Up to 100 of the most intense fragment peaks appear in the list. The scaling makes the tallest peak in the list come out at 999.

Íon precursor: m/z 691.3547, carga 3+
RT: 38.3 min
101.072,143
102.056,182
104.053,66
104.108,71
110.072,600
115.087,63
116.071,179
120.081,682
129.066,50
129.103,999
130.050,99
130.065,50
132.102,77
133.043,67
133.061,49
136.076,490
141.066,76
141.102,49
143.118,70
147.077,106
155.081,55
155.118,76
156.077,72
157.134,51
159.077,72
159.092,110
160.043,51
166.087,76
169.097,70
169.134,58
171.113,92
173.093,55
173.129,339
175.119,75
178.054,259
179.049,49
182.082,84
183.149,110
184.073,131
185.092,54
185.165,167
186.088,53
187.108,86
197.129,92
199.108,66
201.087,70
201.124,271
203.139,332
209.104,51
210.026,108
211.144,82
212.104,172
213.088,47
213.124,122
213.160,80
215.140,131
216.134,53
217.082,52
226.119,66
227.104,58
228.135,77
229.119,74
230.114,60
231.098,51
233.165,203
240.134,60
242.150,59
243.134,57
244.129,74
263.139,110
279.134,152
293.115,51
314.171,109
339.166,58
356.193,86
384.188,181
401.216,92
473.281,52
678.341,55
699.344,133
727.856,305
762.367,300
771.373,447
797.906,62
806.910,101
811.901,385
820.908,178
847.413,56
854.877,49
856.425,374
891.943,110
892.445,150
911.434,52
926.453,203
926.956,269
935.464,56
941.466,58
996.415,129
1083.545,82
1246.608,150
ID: KSANPSNIEAAYHASVAASLA (confidence 99%)
Modified residues: none
Calculated mass: 2071.0334 Da
Precursor mass error: +4.3 ppm
Backbone bonds with an ion: 12 of 20
Neutral mass: 2071.042 Da
Ions assigned: 102.056 (E immonium) | 110.072 (H immonium) | 136.076 (Y immonium) | 199.108 (b(2)-NH3) | 203.139 (y(2)) | 212.104 (internal AAS-H2O) | 216.134 (b(2)) | 230.114 (internal AAS) | 242.150 (internal VAA) | 314.171 (internal IEA) | 384.188 (b(4)-NH3) | 401.216 (b(4)) | 699.344 (b(7)) | 727.856 (b(14)^2) | 762.367 (b(15)-H2O^2) | 771.373 (b(15)^2) | 811.901 (b(16)-H2O^2) | 820.908 (b(16)^2) | 847.413 (b(17)-H2O^2) | 856.425 (b(17)^2) | 891.943 (b(18)^2) | 892.445 (b(18)^2+i) | 926.453 (b(19)-H2O^2) | 926.956 (b(19)-NH3^2) | 935.464 (b(19)^2) | 941.466 (b(9)) | 1083.545 (b(11)) | 1246.608 (b(12))

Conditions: Sample species: Macrostomum lignano. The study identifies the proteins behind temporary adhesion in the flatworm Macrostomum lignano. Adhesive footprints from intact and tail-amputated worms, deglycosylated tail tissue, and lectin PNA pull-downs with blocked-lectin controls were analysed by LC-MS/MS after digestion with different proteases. Sample conditions: strain: DV1; material: tail tissue; extract: deglycosylated. Enzyme used for proteolysis: Lys-N. Mass spectrometer: Q Exactive. Fragmentation method: HCD.